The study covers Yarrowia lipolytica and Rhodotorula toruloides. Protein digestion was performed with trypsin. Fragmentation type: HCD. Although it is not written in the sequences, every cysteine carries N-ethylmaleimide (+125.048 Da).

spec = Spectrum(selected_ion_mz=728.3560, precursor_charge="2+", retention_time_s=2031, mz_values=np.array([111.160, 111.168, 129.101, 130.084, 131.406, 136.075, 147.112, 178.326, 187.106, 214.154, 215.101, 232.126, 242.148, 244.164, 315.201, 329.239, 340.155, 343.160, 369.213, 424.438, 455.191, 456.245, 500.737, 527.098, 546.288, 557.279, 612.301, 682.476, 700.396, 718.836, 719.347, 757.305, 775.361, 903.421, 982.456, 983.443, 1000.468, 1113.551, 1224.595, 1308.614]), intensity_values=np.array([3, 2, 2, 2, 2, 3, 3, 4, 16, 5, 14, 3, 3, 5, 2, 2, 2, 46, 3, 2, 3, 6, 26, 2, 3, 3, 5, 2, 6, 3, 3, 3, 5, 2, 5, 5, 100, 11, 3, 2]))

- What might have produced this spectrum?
  #1 DVQLPQNDSNTPK, 99%

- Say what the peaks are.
  129.101: y1-H2O
130.084: y1-NH3
147.112: y1
187.106: a2
214.154: internal QL-CO
215.101: b2
242.148: internal QL
244.164: y2
343.160: b3
455.191: internal PQND
456.245: b4
500.737: y9++
546.288: y5
557.279: y10++
612.301: y11-H2O++
719.347: precursor-H2O++
775.361: y7
903.421: y8
982.456: y9-H2O
983.443: y9-NH3
1000.468: y9
1113.551: y10
1224.595: y11-NH3

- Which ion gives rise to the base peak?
  Ion: y9. m/z: 1000.468. Corresponds to the last 9 residues (PQNDSNTPK), charge 1+.

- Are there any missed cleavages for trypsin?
  Zero.

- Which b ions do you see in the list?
  b2, b3 and b4.